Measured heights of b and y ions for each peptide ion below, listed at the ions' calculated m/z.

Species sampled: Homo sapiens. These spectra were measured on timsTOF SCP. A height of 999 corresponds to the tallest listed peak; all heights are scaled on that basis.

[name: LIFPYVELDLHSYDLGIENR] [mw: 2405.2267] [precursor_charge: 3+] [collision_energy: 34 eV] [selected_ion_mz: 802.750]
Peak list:
productMz:227.175 | height:641 | ion:b2 / productMz:374.244 | height:816 | ion:b3 /
productMz:588.310 | height:982 | ion:y5 / productMz:602.291 | height:716 | ion:y10++ /
productMz:634.360 | height:649 | ion:b5 / productMz:658.833 | height:649 | ion:y11++ /
productMz:701.394 | height:591 | ion:y6 / productMz:816.421 | height:624 | ion:y7 /
productMz:837.410 | height:974 | ion:y14++ / productMz:968.476 | height:999 | ion:y16++ /
productMz:979.484 | height:508 | ion:y8 / productMz:1017.002 | height:874 | ion:y17++ /
productMz:1066.516 | height:200 | ion:y9 / productMz:1090.537 | height:874 | ion:y18++
$$$$

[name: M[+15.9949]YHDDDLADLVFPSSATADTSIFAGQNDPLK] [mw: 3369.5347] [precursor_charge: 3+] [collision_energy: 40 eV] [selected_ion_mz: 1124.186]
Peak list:
productMz:386.203 | height:485 | ion:y7++ / productMz:472.277 | height:198 | ion:y4 /
productMz:603.243 | height:999 | ion:b10++ / productMz:652.777 | height:415 | ion:b11++ /
productMz:771.400 | height:682 | ion:y7 / productMz:793.246 | height:188 | ion:b6 /
productMz:842.437 | height:603 | ion:y8 / productMz:989.505 | height:831 | ion:y9 /
productMz:1040.944 | height:712 | ion:b19++ / productMz:1102.589 | height:732 | ion:y10
$$$$

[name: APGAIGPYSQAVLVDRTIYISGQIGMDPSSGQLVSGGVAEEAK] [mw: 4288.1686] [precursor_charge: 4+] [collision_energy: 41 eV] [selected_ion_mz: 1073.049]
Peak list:
productMz:347.193 | height:511 | ion:y3 / productMz:476.235 | height:292 | ion:y4 /
productMz:530.288 | height:846 | ion:y11++ / productMz:547.272 | height:773 | ion:y5 /
productMz:594.317 | height:860 | ion:y12++ / productMz:646.341 | height:408 | ion:y6 /
productMz:703.362 | height:379 | ion:y7 / productMz:758.386 | height:780 | ion:y16++ /
productMz:760.384 | height:838 | ion:y8 / productMz:815.900 | height:591 | ion:y17++ /
productMz:847.416 | height:999 | ion:y9 / productMz:881.420 | height:460 | ion:y18++ /
productMz:905.497 | height:831 | ion:b18++ / productMz:909.931 | height:518 | ion:y19++ /
productMz:946.484 | height:474 | ion:y10 / productMz:987.028 | height:583 | ion:b19++ /
productMz:1030.502 | height:561 | ion:y21++ / productMz:1043.570 | height:518 | ion:b20++ /
productMz:1059.568 | height:314 | ion:y11 / productMz:1179.626 | height:649 | ion:b23++ /
productMz:1187.627 | height:88 | ion:y12 / productMz:1236.168 | height:423 | ion:b24++ /
productMz:1244.648 | height:306 | ion:y13 / productMz:1330.199 | height:729 | ion:b26++ /
productMz:1387.713 | height:569 | ion:b27++
$$$$

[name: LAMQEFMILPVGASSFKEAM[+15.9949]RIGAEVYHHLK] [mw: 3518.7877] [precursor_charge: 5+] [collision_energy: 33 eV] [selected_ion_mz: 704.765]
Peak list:
productMz:316.169 | height:612 | ion:b3 / productMz:444.228 | height:999 | ion:b4 /
productMz:573.270 | height:581 | ion:b5 / productMz:720.339 | height:418 | ion:b6 /
productMz:851.379 | height:619 | ion:b7 / productMz:964.463 | height:488 | ion:b8
$$$$